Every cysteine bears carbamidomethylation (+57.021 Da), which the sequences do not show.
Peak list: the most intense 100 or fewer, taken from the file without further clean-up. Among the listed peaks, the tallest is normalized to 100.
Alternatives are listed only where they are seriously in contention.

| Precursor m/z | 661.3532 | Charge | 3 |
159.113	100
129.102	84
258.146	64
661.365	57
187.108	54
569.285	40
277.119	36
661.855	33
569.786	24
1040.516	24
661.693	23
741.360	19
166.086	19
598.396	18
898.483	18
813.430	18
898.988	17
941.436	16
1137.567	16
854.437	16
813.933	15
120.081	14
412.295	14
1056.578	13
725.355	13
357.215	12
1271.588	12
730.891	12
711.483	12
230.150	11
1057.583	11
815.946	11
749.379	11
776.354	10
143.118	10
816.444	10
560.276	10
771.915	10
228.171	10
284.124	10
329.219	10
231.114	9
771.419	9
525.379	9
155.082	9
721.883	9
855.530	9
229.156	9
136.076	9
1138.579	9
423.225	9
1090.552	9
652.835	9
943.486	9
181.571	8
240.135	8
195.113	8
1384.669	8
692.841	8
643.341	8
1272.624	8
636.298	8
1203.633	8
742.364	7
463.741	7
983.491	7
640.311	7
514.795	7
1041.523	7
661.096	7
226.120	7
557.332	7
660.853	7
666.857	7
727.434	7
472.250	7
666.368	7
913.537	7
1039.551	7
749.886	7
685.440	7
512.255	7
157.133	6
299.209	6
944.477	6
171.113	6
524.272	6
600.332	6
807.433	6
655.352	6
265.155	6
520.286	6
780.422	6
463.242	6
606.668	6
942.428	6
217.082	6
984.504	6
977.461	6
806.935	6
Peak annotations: 120.081 immonium F; 143.118 internal-VA-28; 159.113 a2; 166.086 y1; 171.113 internal-VA; 187.108 b2; 217.082 internal-SE; 228.171 internal-VK; 230.150 a3; 240.135 b3-18; 258.146 b3; 277.119 y2-18; 299.209 internal-AVK; 329.219 a4; 357.215 b4; 412.295 internal-AVKI; 423.225 y3; 524.272 y4; 598.396 b6; 636.298 y11^2; 655.352 parent-18^3; 692.841 y12^2; 711.483 b7; 725.355 y6; 749.379 y13^2; 749.886 y13^2 M+1; 771.419 b15-18^2; 771.915 b15-18^2 M+1; 780.422 b15^2; 813.430 y14^2; 813.933 y14^2 M+1; 854.437 y15-17^2; 898.483 y16^2; 898.988 y16^2 M+1; 913.537 b9; 941.436 y8; 1271.588 y11; 1384.669 y12
Best match: SVAVKILSDKSESNTKEF
P(correct): 99%
Modified residues: none
Mass error: +0.5 ppm
Cleavages seen: 12 of 17
Protein match: Autophagy-related protein 2 homolog B (ATG2B, Q96BY7)
Residues: 1172-1189
Protein's organism: Homo sapiens
Observed mass: 1981.038 Da

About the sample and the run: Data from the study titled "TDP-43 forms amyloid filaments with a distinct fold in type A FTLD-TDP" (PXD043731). Sample source (organism): Homo sapiens. The peptides come from proteins digested with chymotrypsin. Setup: Orbitrap Eclipse, HCD.